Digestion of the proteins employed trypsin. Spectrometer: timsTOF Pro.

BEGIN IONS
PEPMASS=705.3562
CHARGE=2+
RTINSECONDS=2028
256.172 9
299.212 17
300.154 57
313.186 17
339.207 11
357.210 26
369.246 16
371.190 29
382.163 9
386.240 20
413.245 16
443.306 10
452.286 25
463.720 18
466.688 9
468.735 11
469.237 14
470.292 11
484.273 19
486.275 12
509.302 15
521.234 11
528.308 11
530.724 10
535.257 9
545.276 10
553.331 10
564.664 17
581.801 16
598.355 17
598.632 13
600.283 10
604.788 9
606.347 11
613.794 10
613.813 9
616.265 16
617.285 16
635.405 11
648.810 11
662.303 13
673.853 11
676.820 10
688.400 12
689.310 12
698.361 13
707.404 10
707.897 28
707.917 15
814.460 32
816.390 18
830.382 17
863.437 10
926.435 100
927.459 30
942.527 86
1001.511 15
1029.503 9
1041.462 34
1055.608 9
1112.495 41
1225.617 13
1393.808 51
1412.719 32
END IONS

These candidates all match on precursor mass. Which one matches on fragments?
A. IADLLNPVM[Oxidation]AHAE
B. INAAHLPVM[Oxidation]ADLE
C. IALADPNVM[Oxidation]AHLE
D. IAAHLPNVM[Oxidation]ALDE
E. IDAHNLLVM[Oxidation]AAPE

Result: C, IALADPNVM[Oxidation]AHLE. Counting the matched b and y ions gives 3 for A, 1 for B, 10 for C, 1 for D and 2 for E.

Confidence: very strong
Identified fragments:
| m/z | ion |
|---|---|
| 469.237 | y4 |
| 616.265 | y5 |
| 926.435 | y8 |
| 463.720 | y8++ |
| 1041.462 | y9 |
| 521.234 | y9++ |
| 1112.495 | y10 |
| 648.810 | y12++ |
| 369.246 | b4 |
| 484.273 | b5 |
| 300.154 | int. LAD |
| 371.190 | int. ALAD |